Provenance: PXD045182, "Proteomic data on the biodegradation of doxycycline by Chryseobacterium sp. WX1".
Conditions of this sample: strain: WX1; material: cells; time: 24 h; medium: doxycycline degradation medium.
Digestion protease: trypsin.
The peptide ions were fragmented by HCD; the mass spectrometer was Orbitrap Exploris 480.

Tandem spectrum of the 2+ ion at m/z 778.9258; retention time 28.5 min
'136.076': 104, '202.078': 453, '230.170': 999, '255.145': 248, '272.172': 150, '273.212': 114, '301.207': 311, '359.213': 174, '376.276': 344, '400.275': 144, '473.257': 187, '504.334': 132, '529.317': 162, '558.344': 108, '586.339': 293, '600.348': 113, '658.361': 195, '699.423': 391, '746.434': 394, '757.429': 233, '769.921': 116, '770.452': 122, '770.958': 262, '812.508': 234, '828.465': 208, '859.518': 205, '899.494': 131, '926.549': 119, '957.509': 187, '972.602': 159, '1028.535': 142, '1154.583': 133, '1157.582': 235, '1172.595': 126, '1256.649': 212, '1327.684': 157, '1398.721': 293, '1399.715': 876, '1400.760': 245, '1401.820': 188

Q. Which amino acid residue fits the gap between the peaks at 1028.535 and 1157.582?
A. Gap of 129.047 observed, consistent with residue mass 129.043 for glutamate (E).

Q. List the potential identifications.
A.
1) [+229.1629]-AVEEVAQ[+0.9840]QSLPR, probability 0.99

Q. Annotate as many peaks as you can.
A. y2 at 272.17, y5 at 600.35, y8 at 899.49, y9 at 1028.54, y10 at 1157.58, y11 at 1256.65, b1 at 301.21, b2 at 400.28, b3 at 529.32, b4 at 658.36, b5 at 757.43, b6 at 828.47, b7 at 957.51, b9 at 1172.60, y2-NH3 at 255.15, b9-H2O at 1154.58, a1 at 273.21, precursor-H2O²⁺ at 769.92, tag ion at 230.17

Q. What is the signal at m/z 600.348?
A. The ion y5 accounts for m/z 600.348: the last 5 residues (QSLPR), charge 1+.

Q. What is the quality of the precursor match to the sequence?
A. Calc. m/z 778.9277, error -2.5 ppm.

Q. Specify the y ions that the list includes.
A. y2, y5, y8, y9, y10 and y11.